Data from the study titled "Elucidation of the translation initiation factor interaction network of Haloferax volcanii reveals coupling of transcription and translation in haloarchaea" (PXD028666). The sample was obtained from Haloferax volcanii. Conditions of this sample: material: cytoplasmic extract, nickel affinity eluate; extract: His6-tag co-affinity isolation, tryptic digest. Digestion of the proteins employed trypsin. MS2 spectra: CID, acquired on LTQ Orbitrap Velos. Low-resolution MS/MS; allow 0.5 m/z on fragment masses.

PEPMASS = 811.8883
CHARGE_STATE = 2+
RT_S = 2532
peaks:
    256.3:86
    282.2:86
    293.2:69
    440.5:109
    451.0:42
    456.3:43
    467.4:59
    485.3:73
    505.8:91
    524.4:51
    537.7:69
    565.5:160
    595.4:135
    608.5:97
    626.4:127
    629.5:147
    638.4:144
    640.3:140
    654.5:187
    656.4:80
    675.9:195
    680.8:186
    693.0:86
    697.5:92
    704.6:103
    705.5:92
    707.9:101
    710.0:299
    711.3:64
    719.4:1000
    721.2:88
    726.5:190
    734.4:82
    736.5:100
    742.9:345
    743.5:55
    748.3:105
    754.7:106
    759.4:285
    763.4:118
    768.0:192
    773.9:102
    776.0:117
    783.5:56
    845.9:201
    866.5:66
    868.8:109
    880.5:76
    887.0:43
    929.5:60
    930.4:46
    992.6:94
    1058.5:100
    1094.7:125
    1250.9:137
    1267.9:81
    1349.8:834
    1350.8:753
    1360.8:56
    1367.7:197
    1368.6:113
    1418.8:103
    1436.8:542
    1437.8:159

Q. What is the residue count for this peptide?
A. It has 15 residues.

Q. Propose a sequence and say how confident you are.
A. VRPPDEPSNEEVSPA
Certainty: 99%
Other possibilities: none

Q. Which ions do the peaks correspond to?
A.
256.3 → b(2) or y(3)-H2O
485.3 → y(5)-NH3
565.5 → b(5)
929.5 → y(9)
992.6 → b(9)
1058.5 → y(10)
1349.8 → b(12)
1350.8 → b(12) isotope
1367.7 → y(13)
1368.6 → y(13) isotope
1418.8 → b(13)-H2O
1436.8 → b(13)
1437.8 → b(13) isotope

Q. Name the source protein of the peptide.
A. MarR family transcriptional regulator (FQA18_15705, A0A558G7J6), residues 217 to 231.

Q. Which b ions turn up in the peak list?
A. b5, b9, b12 and b13.